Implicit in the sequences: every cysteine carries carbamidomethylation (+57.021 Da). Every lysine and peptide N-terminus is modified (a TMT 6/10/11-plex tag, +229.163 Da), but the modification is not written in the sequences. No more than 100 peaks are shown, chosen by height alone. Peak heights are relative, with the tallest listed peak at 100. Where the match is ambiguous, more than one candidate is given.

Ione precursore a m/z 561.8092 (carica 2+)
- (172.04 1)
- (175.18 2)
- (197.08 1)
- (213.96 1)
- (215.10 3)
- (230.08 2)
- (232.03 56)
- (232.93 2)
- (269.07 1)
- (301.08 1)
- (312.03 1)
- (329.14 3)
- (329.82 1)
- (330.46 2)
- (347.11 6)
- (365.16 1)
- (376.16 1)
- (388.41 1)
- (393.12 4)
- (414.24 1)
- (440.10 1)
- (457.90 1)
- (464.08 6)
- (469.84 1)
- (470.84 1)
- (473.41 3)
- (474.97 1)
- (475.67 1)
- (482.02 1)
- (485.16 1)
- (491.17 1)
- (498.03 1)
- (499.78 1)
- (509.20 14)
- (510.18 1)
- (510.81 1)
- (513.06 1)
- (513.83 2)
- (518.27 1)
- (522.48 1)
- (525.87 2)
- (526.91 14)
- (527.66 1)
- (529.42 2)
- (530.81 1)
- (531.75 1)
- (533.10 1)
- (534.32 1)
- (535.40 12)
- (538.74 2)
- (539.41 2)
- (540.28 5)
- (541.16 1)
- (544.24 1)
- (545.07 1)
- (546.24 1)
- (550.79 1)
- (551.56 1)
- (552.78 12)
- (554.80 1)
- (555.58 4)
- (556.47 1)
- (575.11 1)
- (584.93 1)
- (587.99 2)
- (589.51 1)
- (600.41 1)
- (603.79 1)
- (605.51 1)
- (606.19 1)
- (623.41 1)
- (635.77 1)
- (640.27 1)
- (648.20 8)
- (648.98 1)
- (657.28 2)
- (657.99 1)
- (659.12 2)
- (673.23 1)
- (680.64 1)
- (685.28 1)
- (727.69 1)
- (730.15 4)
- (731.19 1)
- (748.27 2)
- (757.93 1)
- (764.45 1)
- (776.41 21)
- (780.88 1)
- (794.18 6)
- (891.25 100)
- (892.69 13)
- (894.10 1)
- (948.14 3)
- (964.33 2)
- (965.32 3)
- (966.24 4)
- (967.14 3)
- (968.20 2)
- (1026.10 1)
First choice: YAALQN(+0.98)GR [confident, 99%]
Modified residues: deamidation on N6; Chemical formula: C46[13C]4H80N13[15N]O15; Calculated monoisotopic mass: 1121.6032 Da; Mass error: +0.6 ppm; Bonds covered: 6 of 7; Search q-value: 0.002; From protein: Serine/threonine-protein kinase MARK1 (Mark1, Q8VHJ5); Neutral mass: 1121.604 Da; Order not fixed by the main ion series: G7-R8
Matched peaks: 232.03 (y_2), 347.11 (y_3), 587.99 (y_5), 659.12 (y_6), 730.15 (y_7), 393.12 (b_1), 464.08 (b_2), 535.40 (b_3), 648.20 (b_4), 776.41 (b_5), 891.25 (b_6), 215.10 (y_2-NH3), 329.14 (y_3-H2O), 552.78 (prec-H2O^2), 731.19 (y_7 iso1)

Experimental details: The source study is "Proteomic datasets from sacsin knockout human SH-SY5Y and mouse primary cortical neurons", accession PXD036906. The biological material was derived from Mus musculus. Protease used: trypsin. Fragmentation technique: CID. MS2 resolution: low (0.5 m/z tolerance).